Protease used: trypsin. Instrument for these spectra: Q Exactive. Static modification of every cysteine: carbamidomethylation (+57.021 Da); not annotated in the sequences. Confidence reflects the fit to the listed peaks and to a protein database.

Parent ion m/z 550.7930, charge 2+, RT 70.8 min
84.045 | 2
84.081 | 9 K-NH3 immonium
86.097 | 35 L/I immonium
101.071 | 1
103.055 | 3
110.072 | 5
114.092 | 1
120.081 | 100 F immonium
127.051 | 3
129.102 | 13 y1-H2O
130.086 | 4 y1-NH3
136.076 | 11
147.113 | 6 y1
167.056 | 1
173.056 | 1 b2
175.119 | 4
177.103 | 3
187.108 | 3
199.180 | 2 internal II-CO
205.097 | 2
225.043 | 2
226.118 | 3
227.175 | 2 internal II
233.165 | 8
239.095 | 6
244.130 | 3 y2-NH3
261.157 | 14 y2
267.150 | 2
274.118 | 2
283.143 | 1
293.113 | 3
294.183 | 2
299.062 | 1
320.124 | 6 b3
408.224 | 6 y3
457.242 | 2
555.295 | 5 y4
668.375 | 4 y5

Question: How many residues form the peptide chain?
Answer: Residue count: 9.

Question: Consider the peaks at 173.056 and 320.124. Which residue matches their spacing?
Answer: Difference 147.068, in line with phenylalanine (F) (residue mass 147.068).

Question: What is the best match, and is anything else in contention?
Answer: GDFIIFFNK [99%]

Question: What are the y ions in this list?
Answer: y1, y2, y3, y4 and y5.

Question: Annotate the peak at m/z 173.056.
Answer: It is b2 at m/z 173.056: the first 2 residues (GD), charge 1+.